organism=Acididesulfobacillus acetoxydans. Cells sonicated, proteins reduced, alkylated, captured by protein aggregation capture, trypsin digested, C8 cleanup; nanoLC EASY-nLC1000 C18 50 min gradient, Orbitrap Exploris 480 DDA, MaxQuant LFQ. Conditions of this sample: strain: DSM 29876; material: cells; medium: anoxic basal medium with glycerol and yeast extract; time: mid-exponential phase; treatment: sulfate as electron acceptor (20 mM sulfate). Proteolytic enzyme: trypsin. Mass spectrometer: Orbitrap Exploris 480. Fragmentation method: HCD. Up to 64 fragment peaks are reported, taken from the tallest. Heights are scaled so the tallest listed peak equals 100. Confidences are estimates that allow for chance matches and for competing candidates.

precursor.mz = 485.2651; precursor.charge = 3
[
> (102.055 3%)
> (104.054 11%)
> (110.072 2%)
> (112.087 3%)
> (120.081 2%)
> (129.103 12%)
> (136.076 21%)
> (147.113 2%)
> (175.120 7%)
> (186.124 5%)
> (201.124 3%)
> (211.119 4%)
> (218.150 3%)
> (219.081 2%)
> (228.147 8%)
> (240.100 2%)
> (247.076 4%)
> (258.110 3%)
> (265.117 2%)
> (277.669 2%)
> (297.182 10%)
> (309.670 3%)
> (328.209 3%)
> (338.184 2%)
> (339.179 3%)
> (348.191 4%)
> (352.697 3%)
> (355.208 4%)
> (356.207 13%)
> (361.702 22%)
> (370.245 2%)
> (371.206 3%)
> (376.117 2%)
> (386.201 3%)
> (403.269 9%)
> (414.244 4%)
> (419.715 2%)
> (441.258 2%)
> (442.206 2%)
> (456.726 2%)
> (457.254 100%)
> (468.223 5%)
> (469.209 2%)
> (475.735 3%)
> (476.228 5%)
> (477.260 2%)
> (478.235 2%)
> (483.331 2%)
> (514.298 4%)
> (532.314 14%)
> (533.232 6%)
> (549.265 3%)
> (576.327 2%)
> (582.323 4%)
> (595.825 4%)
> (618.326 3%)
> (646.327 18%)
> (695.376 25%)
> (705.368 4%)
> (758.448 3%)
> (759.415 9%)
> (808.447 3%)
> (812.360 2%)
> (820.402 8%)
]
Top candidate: M[+15.9949]EKGALLYEGKAK
Estimated confidence: confident, 99%
Chemical formula: C64H108N16O20S
Calculated mass: 1452.7647 Da
Precursor mass error: +6.1 ppm
Bonds covered: 6 of 12
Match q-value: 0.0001
From protein: Phosphoribosylaminoimidazole-succinocarboxamide synthase (purC, A0A8S0W7N9)
Location: 1-13
Observed mass: 1452.773 Da
Ion assignments: 102.06 -> imm. E, 104.05 -> imm. M, 129.10 -> y1-H2O, 136.08 -> imm. Y, 147.11 -> y1, 201.12 -> y2-NH3, 218.15 -> y2, 348.19 -> y6^2, 370.25 -> internal KGAL, 371.21 -> b7-H2O^2, 403.27 -> y4, 478.24 -> internal YEGK, 514.30 -> y5-H2O, 532.31 -> y5, 646.33 -> b6, 695.38 -> y6, 759.42 -> b7